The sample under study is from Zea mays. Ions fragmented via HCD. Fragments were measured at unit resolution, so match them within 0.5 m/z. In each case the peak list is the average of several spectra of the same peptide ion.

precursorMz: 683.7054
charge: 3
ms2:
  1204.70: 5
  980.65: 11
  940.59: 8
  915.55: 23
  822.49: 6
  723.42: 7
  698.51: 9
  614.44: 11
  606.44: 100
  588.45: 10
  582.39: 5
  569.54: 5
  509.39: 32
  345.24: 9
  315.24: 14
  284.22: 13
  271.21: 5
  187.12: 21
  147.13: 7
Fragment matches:
* 147.13 = y1 +K
* 315.24 = y3 +PA
* 509.39 = y5 +PP
* 606.44 = y6 +P
* 980.65 = y9 +FNL
* 698.51 = b7
* 940.59 = b10 +ANG
* 588.45 = y6-18
Likeliest peptide: ELVATALANGEFNLPPPPAK [90%]
Modified residues: none
Formula: C94H149N23O28
Calculated mass: 2048.0942 Da
Bond coverage: 7 of 19
Stretches of unproven order: E1-L7, A8-G10, F12-L14, P18-A19